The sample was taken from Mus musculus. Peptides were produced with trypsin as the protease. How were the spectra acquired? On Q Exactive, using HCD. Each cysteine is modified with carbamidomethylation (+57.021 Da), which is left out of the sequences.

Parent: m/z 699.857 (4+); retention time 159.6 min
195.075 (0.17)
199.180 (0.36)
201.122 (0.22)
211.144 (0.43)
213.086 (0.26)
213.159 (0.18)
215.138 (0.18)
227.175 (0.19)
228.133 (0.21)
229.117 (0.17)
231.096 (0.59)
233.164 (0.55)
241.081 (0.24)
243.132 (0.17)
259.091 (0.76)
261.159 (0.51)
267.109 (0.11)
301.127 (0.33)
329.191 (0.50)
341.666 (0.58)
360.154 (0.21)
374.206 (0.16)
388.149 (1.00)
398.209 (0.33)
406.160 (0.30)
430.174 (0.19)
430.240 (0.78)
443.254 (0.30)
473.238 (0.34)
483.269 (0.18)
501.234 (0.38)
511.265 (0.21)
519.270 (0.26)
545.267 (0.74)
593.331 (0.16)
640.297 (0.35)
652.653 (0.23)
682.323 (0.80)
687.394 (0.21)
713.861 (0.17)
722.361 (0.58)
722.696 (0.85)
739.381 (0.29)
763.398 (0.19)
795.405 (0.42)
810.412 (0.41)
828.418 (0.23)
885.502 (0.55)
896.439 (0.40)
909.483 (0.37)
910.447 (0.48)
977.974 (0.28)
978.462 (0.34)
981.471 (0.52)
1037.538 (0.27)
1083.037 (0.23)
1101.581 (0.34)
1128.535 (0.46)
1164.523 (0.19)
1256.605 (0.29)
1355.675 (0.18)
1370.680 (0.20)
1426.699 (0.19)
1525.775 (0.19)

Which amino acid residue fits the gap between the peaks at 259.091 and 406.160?
The residue mass of phenylalanine (F) is 147.068, which matches the gap of 147.069.

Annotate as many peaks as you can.
329.19,y3
430.24,y4
545.27,y5
682.32,y6
341.67,y6^2+
795.41,y7
398.21,y7^2+
910.45,y8
981.47,y9
1128.54,y10
1256.61,y11
1355.68,y12
1426.70,y13
713.86,y13^2+
1525.78,y14
763.40,y14^2+
896.44,y16^2+
977.97,y17^2+
1083.04,y19^2+
722.36,y19^3+
259.09,b2
406.16,b3
1370.68,b11
241.08,b2-H2O
388.15,b3-H2O
501.23,b4-H2O
231.10,a2
199.18,int LI-CO
201.12,int Q(+0.98)V-CO
211.14,int IP
227.18,int LI
228.13,int VQ
229.12,int Q(+0.98)V
233.16,int FL-CO
261.16,int FL
267.11,int HQ(+0.98)
301.13,int YH
374.21,int PIY
430.17,int YHQ(+0.98)
511.27,int PIYH
722.70,y19^3+ iso1

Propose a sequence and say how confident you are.
EEFLIPIYHQ(+0.98)VAVQFADLHDTPGR, probability 0.95

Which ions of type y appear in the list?
y3, y4, y5, y6, y7, y8, y9, y10, y11, y12, y13, y14, y16, y17 and y19.